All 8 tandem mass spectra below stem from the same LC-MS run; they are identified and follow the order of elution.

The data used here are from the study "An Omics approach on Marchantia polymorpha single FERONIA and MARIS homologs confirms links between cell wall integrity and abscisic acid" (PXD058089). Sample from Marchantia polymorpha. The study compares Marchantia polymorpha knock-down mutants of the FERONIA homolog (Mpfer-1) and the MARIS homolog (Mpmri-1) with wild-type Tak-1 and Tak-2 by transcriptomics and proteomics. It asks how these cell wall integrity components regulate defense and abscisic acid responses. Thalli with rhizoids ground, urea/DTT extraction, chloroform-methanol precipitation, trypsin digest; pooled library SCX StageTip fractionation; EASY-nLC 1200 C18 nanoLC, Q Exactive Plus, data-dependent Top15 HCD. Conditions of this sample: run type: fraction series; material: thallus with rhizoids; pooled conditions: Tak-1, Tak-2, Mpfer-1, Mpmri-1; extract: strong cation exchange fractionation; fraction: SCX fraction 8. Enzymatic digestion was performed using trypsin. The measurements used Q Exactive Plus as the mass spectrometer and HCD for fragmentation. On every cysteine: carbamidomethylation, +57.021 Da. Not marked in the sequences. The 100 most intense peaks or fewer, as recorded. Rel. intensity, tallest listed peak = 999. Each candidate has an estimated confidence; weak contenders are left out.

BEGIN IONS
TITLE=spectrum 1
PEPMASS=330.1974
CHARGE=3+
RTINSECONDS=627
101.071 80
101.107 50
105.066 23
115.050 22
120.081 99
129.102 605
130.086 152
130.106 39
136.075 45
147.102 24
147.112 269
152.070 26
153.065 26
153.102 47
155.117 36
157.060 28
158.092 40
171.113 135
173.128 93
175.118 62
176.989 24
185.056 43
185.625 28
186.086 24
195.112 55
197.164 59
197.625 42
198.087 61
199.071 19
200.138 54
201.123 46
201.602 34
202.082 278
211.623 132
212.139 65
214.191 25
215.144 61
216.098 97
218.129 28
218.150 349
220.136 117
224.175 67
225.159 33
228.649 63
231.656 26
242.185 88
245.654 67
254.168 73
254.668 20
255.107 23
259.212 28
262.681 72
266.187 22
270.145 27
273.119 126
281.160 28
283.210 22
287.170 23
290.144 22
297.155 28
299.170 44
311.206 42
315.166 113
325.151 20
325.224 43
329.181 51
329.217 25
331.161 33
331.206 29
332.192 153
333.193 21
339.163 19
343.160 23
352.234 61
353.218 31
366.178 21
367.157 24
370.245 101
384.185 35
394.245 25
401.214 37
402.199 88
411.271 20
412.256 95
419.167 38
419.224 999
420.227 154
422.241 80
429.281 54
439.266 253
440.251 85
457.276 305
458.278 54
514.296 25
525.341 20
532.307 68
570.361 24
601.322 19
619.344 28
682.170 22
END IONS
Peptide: KIQSLSNAK
Probability: 99%
Other candidates: none
Modifications: none; Formula: C42H77N13O14; Order taken from the database: K1-I2
Assignments:
* 101.071 = Q immonium
* 101.107 = a1
* 129.102 = y1-H2O
* 130.086 = y1-NH3
* 130.106 = y1-H2O isotope
* 147.112 = y1
* 158.092 = internal-NA-CO
* 185.625 = b3++
* 186.086 = internal-NA
* 198.087 = internal-QS-H2O
* 200.138 = y2-H2O
* 201.123 = y2-NH3
* 201.602 = y4-NH3++
* 202.082 = internal-SN
* 214.191 = a2
* 216.098 = internal-QS
* 218.150 = y2
* 220.136 = b4-H2O++
* 224.175 = b2-H2O
* 225.159 = b2-NH3
* 242.185 = b2
* 255.107 = internal-SNA-H2O
* 273.119 = internal-SNA
* 315.166 = y3-NH3
* 329.181 = internal-IQS
* 332.192 = y3
* 333.193 = y3 isotope
* 352.234 = b3-H2O
* 353.218 = b3-NH3
* 370.245 = b3
* 401.214 = y4-H2O
* 402.199 = y4-NH3
* 419.224 = y4
* 420.227 = y4 isotope
* 429.281 = a4
* 439.266 = b4-H2O
* 440.251 = b4-NH3
* 457.276 = b4
* 458.278 = b4 isotope
* 514.296 = y5-H2O
* 532.307 = y5
* 570.361 = b5
* 619.344 = y6

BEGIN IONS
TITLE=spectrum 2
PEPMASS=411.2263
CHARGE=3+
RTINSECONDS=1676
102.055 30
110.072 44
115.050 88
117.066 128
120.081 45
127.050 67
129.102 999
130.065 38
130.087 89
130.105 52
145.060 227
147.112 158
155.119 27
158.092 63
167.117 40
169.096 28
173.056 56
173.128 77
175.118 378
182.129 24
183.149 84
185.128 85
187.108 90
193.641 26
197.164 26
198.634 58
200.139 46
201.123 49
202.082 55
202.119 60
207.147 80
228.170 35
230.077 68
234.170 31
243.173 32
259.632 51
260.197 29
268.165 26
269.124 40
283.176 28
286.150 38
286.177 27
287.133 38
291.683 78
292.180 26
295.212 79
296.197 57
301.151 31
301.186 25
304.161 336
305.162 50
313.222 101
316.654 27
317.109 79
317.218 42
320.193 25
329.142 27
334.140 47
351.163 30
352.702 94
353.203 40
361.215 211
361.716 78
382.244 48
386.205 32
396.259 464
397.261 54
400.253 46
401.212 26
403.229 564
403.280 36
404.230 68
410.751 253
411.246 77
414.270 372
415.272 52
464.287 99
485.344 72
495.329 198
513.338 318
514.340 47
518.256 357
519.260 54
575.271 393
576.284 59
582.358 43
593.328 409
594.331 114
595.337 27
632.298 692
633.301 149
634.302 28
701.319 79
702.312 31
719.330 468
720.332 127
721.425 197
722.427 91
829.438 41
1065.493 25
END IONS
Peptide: KALTVSGGDVER
Probability: 99%
Other candidates: none
Modifications: none; Formula: C51H90N16O19; Taxon: Marchantia polymorpha; Order taken from the database: K1-A2
Assignments:
* 102.055 = E immonium
* 115.050 = internal-GG
* 117.066 = internal-SG-CO
* 127.050 = internal-SG-H2O
* 145.060 = internal-SG
* 158.092 = y1-NH3
* 169.096 = internal-VS-H2O
* 173.056 = internal-GD
* 173.128 = internal-TV-CO
* 175.118 = y1
* 182.129 = b2-H2O
* 185.128 = internal-AL
* 187.108 = internal-VS
* 198.634 = b4-H2O++
* 200.139 = b2
* 201.123 = internal-TV
* 202.082 = internal-SGG
* 202.119 = y3++
* 230.077 = internal-GGD
* 259.632 = y4++
* 268.165 = internal-ALT-H2O
* 286.150 = y2-H2O
* 286.177 = internal-ALT
* 287.133 = y2-NH3
* 291.683 = b6-H2O++
* 295.212 = b3-H2O
* 296.197 = b3-NH3
* 301.151 = internal-VSGG
* 304.161 = y2
* 305.162 = y2 isotope
* 313.222 = b3
* 316.654 = y6++
* 317.109 = internal-SGGD
* 320.193 = b7-H2O++
* 351.163 = y7-H2O++
* 386.205 = y3-NH3
* 396.259 = b4-H2O
* 397.261 = b4-H2O isotope
* 403.229 = y3
* 404.230 = y3 isotope
* 414.270 = b4
* 415.272 = b4 isotope
* 485.344 = a5
* 495.329 = b5-H2O
* 513.338 = b5
* 514.340 = b5 isotope
* 518.256 = y4
* 519.260 = y4 isotope
* 575.271 = y5
* 582.358 = b6-H2O
* 632.298 = y6
* 633.301 = y6 isotope
* 634.302 = y6 2nd isotope
* 701.319 = y7-H2O
* 719.330 = y7
* 720.332 = y7 isotope
* 829.438 = b9

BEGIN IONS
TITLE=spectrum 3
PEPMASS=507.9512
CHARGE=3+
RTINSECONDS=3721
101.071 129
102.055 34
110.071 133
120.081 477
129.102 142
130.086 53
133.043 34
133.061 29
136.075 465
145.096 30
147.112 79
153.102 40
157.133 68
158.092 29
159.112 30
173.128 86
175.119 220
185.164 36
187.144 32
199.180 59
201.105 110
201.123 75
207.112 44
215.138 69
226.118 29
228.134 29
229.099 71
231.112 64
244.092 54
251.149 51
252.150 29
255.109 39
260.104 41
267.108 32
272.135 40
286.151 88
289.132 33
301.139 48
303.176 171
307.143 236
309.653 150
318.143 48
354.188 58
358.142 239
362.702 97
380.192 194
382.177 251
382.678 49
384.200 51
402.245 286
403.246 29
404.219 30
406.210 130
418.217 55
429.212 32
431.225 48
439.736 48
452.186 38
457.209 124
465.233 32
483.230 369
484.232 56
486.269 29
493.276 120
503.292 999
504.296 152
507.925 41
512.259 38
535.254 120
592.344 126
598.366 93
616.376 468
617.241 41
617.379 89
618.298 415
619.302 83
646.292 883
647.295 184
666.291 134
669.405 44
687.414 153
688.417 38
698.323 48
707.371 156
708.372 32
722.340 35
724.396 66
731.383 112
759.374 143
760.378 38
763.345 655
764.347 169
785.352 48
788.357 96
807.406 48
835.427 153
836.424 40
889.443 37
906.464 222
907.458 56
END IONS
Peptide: LEHLVDQALTVQR
Probability: 99%
Other candidates: none
Modifications: none; Formula: C66H112N20O21; Taxon: Marchantia polymorpha; Order taken from the database: L1-H3
Assignments:
* 101.071 = Q immonium
* 102.055 = E immonium
* 110.071 = H immonium
* 158.092 = y1-NH3
* 175.119 = y1
* 215.138 = a2
* 286.151 = y2-NH3
* 303.176 = y2
* 354.188 = b6++
* 380.192 = b3
* 402.245 = y3
* 403.246 = y3 isotope
* 418.217 = b7++
* 486.269 = y4-NH3
* 493.276 = b4
* 503.292 = y4
* 504.296 = y4 isotope
* 592.344 = b5
* 598.366 = y5-H2O
* 616.376 = y5
* 617.379 = y5 isotope
* 669.405 = y6-H2O
* 687.414 = y6
* 688.417 = y6 isotope
* 707.371 = b6
* 708.372 = b6 isotope
* 835.427 = b7
* 836.424 = b7 isotope
* 889.443 = b8-NH3
* 906.464 = b8

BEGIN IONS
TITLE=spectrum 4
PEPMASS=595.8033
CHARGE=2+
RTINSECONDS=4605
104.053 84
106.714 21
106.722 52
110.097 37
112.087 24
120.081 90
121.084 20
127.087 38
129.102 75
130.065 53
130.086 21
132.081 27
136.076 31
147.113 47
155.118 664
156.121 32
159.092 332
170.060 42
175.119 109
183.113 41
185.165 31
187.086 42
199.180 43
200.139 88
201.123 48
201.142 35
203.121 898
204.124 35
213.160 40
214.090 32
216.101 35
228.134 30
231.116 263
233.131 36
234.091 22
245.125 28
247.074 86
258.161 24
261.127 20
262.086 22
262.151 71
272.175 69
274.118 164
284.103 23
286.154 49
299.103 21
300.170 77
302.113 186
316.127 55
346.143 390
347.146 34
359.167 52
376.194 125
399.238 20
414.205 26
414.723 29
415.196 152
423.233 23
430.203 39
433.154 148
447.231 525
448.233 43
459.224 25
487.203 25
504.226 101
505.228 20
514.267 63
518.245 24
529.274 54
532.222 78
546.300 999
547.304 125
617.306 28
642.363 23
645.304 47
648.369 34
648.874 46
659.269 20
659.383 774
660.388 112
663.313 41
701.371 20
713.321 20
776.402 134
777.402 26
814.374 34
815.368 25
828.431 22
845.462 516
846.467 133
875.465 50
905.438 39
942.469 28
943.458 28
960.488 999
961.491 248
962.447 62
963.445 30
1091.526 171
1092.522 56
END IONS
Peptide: VMDWLVANSR
Probability: 99%
Other candidates: none
Modifications: none; Formula: C52H83N15O15S; Order taken from the database: none
Assignments:
* 104.053 = M immonium
* 112.087 = R-NH3 immonium
* 159.092 = W immonium
* 175.119 = y1
* 185.165 = internal-LV-CO
* 203.121 = a2
* 204.124 = a2 isotope
* 213.160 = internal-LV
* 231.116 = b2
* 245.125 = y2-NH3
* 247.074 = internal-MD
* 262.151 = y2
* 272.175 = internal-WL-CO
* 274.118 = internal-DW-CO
* 300.170 = internal-WL
* 302.113 = internal-DW
* 346.143 = b3
* 347.146 = b3 isotope
* 359.167 = y3-NH3
* 376.194 = y3
* 399.238 = internal-WLV
* 414.723 = y7-NH3++
* 415.196 = internal-DWL
* 423.233 = y7++
* 430.203 = y4-NH3
* 433.154 = internal-MDW
* 447.231 = y4
* 448.233 = y4 isotope
* 504.226 = a4
* 505.228 = a4 isotope
* 514.267 = internal-DWLV
* 529.274 = y5-NH3
* 532.222 = b4
* 546.300 = y5
* 547.304 = y5 isotope
* 642.363 = y6-NH3
* 645.304 = b5
* 659.383 = y6
* 660.388 = y6 isotope
* 828.431 = y7-NH3
* 845.462 = y7
* 846.467 = y7 isotope
* 943.458 = y8-NH3
* 960.488 = y8
* 961.491 = y8 isotope
* 1091.526 = y9
* 1092.522 = y9 isotope

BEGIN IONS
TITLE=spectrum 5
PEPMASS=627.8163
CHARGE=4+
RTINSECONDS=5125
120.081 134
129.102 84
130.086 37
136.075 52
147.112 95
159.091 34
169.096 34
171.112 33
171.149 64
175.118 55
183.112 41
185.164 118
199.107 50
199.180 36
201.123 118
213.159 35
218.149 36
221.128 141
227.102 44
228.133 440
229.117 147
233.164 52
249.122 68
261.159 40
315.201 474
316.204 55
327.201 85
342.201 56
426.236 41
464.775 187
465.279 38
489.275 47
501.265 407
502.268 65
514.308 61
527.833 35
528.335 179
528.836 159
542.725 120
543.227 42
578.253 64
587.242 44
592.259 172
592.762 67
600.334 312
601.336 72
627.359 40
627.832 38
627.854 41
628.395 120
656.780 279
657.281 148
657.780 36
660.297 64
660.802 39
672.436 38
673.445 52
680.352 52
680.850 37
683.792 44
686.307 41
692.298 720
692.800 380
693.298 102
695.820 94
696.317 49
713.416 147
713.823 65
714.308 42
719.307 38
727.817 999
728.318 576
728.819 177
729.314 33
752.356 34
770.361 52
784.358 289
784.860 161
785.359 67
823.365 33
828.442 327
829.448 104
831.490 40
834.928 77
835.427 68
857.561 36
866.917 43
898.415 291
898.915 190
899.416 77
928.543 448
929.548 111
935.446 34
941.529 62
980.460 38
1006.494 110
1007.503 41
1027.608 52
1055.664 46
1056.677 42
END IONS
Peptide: ADREDVHM[+15.9949]NVEAALIDLVGEPAK
Probability: 99%
Other candidates: none
Modifications: oxidation on M8; Formula: C106H174N30O38S; Taxon: Marchantia polymorpha; Order taken from the database: A1-D5, M8-N9, G19-E20
Assignments:
* 129.102 = y1-H2O
* 130.086 = y1-NH3
* 147.112 = y1
* 169.096 = internal-PA
* 185.164 = internal-LV-CO
* 199.107 = internal-EP-CO
* 201.123 = y2-NH3
* 213.159 = internal-LV
* 218.149 = y2
* 227.102 = internal-EP
* 229.117 = internal-VE
* 315.201 = y3
* 316.204 = y3 isotope
* 342.201 = internal-LID
* 426.236 = y4-H2O
* 501.265 = y5
* 502.268 = y5 isotope
* 542.725 = b9++
* 543.227 = b9++ isotope
* 587.242 = b5
* 592.259 = b10++
* 592.762 = b10++ isotope
* 600.334 = y6
* 601.336 = y6 isotope
* 656.780 = b11++
* 657.281 = b11++ isotope
* 657.780 = b11++ 2nd isotope
* 683.792 = b12-NH3++
* 686.307 = b6
* 692.298 = b12++
* 692.800 = b12++ isotope
* 693.298 = b12++ 2nd isotope
* 713.416 = y7
* 719.307 = b13-NH3++
* 727.817 = b13++
* 728.318 = b13++ isotope
* 728.819 = b13++ 2nd isotope
* 729.314 = b13++ 3rd isotope
* 784.358 = b14++
* 784.860 = b14++ isotope
* 785.359 = b14++ 2nd isotope
* 823.365 = b7
* 828.442 = y8
* 829.448 = y8 isotope
* 834.928 = y16-NH3++
* 835.427 = y16-NH3++ isotope
* 898.415 = b16++
* 898.915 = b16++ isotope
* 899.416 = b16++ 2nd isotope
* 941.529 = y9

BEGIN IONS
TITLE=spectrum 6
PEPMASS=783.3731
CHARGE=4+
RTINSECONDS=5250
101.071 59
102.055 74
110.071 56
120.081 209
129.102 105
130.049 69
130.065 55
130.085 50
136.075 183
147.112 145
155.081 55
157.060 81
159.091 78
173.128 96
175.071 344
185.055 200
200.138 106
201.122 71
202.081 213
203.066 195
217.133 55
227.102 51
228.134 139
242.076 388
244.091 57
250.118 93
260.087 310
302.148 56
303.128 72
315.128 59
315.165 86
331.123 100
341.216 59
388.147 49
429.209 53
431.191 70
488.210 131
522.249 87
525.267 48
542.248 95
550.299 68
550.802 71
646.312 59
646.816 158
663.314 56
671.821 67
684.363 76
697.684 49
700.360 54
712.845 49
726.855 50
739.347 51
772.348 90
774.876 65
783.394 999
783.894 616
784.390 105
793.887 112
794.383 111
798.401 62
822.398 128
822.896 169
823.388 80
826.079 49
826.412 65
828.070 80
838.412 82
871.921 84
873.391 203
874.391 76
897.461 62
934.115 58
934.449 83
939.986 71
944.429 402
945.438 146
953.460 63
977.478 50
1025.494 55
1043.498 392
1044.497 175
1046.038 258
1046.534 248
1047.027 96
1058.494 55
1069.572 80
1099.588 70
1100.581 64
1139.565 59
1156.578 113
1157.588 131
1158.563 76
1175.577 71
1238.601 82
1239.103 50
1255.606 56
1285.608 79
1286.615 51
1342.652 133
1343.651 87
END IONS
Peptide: DSGAGYVAWGHSTVVGPFGEIVATTEHEEK
Probability: 99%
Other candidates: none
Modifications: none; Formula: C139H204N36O47; Order taken from the database: D1-S2, Y6-V14, P17-F18, T25-E26, H27-E29
Assignments:
* 102.055 = E immonium
* 110.071 = H immonium
* 120.081 = F immonium
* 129.102 = y1-H2O
* 130.085 = y1-NH3
* 136.075 = Y immonium
* 147.112 = y1
* 155.081 = internal-GP
* 159.091 = W immonium
* 173.128 = internal-TV-CO
* 175.071 = a2
* 185.055 = b2-H2O
* 201.122 = internal-TV
* 203.066 = b2
* 242.076 = b3-H2O
* 260.087 = b3
* 302.148 = internal-GPF
* 303.128 = a4
* 331.123 = b4
* 388.147 = b5
* 429.209 = y11+++
* 431.191 = internal-PFGE
* 522.249 = y9++
* 542.248 = y4
* 663.314 = y12-NH3++
* 671.821 = y12++
* 772.348 = y6
* 793.887 = y14++
* 794.383 = y14++ isotope
* 822.398 = y15++
* 822.896 = y15++ isotope
* 871.921 = y16++
* 873.391 = y7
* 874.391 = y7 isotope
* 934.115 = y26+++
* 934.449 = y26+++ isotope
* 944.429 = y8
* 945.438 = y8 isotope
* 1025.494 = y9-H2O
* 1043.498 = y9
* 1044.497 = y9 isotope
* 1139.565 = y10-NH3
* 1156.578 = y10
* 1157.588 = y10 isotope
* 1285.608 = y11
* 1286.615 = y11 isotope
* 1342.652 = y12
* 1343.651 = y12 isotope

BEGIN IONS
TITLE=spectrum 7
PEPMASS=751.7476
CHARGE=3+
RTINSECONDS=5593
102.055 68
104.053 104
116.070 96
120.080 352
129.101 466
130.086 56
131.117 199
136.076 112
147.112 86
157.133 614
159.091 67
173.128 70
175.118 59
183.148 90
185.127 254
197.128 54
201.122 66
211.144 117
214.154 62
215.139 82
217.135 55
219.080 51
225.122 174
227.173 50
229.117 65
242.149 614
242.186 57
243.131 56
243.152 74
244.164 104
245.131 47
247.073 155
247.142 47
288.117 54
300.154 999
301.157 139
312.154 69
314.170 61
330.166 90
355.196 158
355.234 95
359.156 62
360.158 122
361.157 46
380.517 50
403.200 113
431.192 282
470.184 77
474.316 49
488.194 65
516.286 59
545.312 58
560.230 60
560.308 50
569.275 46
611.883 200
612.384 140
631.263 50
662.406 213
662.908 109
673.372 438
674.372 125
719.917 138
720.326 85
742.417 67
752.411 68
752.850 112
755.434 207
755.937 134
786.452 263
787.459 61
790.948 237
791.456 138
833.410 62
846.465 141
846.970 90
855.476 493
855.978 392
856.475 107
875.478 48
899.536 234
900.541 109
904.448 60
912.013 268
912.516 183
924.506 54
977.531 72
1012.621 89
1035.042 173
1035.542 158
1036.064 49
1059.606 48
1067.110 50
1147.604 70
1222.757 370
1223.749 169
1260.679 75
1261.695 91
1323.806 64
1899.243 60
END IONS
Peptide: AIDMIEAADTPLLLIGAGANRK
Probability: 99%
Other candidates: none
Modifications: none; Formula: C98H169N27O31S; Order taken from the database: A1-I2, P11-L12, G16-A17, G18-R21
Assignments:
* 102.055 = E immonium
* 104.053 = M immonium
* 129.101 = y1-H2O
* 130.086 = y1-NH3
* 147.112 = y1
* 157.133 = a2
* 183.148 = internal-PL-CO
* 185.127 = b2
* 201.122 = internal-ID-CO
* 211.144 = internal-PL
* 215.139 = internal-IE-CO
* 217.135 = internal-MI-CO
* 219.080 = internal-DM-CO
* 225.122 = internal-IE-H2O
* 227.173 = internal-LL
* 229.117 = internal-ID
* 242.149 = internal-IGA
* 243.131 = internal-IE
* 243.152 = internal-IGA isotope
* 245.131 = internal-MI
* 247.073 = internal-DM
* 288.117 = internal-ADT
* 300.154 = b3
* 301.157 = b3 isotope
* 314.170 = internal-IEA
* 355.234 = internal-LIGA
* 359.156 = internal-AADT
* 360.158 = internal-IDM
* 403.200 = a4
* 431.192 = b4
* 545.312 = y5
* 611.883 = y12++
* 612.384 = y12++ isotope
* 662.406 = y13++
* 662.908 = y13++ isotope
* 673.372 = y7
* 674.372 = y7 isotope
* 719.917 = y14++
* 755.434 = y15++
* 755.937 = y15++ isotope
* 786.452 = y8
* 787.459 = y8 isotope
* 790.948 = y16++
* 791.456 = y16++ isotope
* 846.465 = y17-H2O++
* 846.970 = y17-H2O++ isotope
* 855.476 = y17++
* 855.978 = y17++ isotope
* 856.475 = y17++ 2nd isotope
* 899.536 = y9
* 900.541 = y9 isotope
* 912.013 = y18++
* 912.516 = y18++ isotope
* 977.531 = y19++
* 1012.621 = y10
* 1035.042 = y20++
* 1035.542 = y20++ isotope
* 1222.757 = y12
* 1323.806 = y13

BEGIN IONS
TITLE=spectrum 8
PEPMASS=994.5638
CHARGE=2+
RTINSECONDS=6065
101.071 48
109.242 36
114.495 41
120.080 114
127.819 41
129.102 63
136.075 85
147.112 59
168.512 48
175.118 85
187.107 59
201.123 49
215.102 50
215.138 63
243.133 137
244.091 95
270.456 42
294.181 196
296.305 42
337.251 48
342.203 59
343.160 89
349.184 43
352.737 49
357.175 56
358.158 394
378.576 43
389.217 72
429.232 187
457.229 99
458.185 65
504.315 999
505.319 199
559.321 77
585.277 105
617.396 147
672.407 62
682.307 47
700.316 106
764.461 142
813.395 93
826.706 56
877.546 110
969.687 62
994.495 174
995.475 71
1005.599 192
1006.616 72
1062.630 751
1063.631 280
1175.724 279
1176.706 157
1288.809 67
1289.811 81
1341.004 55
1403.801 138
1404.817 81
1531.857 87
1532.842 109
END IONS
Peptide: LEDVQDLLGGALFLPLFK
Probability: 99%
Other candidates: none
Modifications: none; Formula: C95H150N20O26; Taxon: Marchantia polymorpha; Order taken from the database: L1-E2, G10-A11, P15-L16
Assignments:
* 101.071 = Q immonium
* 120.080 = F immonium
* 129.102 = y1-H2O
* 147.112 = y1
* 187.107 = internal-DV-CO
* 215.102 = internal-DV
* 215.138 = a2
* 243.133 = b2
* 244.091 = internal-QD
* 294.181 = y2
* 342.203 = internal-DLL
* 343.160 = internal-DVQ
* 357.175 = internal-QDL
* 358.158 = b3
* 389.217 = internal-GALF
* 429.232 = a4
* 457.229 = b4
* 458.185 = internal-DVQD
* 504.315 = y4
* 505.319 = y4 isotope
* 585.277 = b5
* 617.396 = y5
* 682.307 = b6-H2O
* 700.316 = b6
* 764.461 = y6
* 813.395 = b7
* 877.546 = y7
* 1005.599 = y9
* 1062.630 = y10
* 1063.631 = y10 isotope
* 1175.724 = y11
* 1288.809 = y12
* 1289.811 = y12 isotope
* 1403.801 = y13
* 1531.857 = y14